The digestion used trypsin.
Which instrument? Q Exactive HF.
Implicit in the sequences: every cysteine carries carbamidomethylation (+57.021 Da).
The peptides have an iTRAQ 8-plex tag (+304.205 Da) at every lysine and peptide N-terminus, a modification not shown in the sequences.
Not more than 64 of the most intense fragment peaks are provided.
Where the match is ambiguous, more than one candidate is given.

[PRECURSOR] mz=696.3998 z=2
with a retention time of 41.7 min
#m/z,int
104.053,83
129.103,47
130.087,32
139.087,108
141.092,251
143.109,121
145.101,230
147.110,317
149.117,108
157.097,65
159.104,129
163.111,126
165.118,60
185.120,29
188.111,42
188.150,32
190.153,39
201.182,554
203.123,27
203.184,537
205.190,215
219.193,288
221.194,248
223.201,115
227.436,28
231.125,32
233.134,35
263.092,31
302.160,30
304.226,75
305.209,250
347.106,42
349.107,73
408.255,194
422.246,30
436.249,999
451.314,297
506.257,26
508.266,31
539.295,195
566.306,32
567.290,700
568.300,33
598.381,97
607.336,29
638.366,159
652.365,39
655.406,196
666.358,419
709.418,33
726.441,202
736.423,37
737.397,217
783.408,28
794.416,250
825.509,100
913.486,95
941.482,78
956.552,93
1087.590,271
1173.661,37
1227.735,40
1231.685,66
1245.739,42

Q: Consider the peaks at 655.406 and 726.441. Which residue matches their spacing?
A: The gap comes to 71.035. The residue that fits is alanine (A), residue mass 71.037.

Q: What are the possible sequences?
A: MMVAGFK [confident, 99%]

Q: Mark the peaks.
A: 104.053 is imm. M; 305.209 is cleaved tag; 408.255 is a1; 436.249 is b1; 451.314 is y1; 539.295 is a2; 567.290 is b2; 598.381 is y2; 638.366 is a3; 655.406 is y3; 666.358 is b3; 709.418 is y4-NH3; 726.441 is y4; 737.397 is b4; 794.416 is b5; 825.509 is y5; 913.486 is a6; 941.482 is b6; 956.552 is y6

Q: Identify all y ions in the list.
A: y1, y2, y3, y4, y5 and y6.

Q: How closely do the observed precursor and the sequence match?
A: A theoretical m/z of 696.4036 puts the error at -5.4 ppm.

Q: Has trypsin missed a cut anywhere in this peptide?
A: None were missed.

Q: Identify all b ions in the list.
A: b1, b2, b3, b4, b5 and b6.